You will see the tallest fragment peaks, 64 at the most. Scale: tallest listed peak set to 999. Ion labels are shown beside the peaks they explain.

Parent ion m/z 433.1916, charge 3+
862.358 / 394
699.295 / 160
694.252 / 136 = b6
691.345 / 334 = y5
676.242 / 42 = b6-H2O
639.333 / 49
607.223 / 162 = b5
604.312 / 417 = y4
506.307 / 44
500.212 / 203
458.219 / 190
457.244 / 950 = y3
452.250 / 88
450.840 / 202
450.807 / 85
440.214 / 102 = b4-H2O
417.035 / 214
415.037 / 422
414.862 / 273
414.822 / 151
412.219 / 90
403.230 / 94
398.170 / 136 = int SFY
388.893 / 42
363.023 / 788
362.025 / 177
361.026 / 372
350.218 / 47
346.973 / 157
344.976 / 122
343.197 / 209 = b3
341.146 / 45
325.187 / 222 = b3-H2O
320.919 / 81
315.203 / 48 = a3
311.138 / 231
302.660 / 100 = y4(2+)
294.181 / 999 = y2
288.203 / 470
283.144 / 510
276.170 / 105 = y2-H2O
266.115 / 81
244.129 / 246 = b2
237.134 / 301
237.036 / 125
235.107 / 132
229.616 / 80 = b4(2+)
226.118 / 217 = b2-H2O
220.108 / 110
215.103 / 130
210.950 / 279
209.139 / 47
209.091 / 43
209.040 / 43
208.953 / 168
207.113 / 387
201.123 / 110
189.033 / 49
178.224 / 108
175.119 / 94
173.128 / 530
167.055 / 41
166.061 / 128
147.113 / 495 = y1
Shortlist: {"DKVN[Deamidated]C[Methylthio]SFYFK": 0.99}
Calculated mass: 1296.5519 Da
Mass error: +0.8 ppm
Backbone bonds with an ion: 8 of 9
Neutral mass: 1296.553 Da
Order taken from the database: D1-K2

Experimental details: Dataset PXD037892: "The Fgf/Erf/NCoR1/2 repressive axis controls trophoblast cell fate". Organism(s): Mus musculus. Sample conditions: strain: TSGFP trophoblast stem cell line; material: trophoblast stem cells; genotype: Tbl1x-3xFlag overexpression; treatment: PD0325901; dose: 3 µM; extract: anti-FLAG co-immunoprecipitation of nuclear extract, on-bead digest; method: Orbitrap Fusion Lumos. The protease here was trypsin. Fragmentation was done with HCD.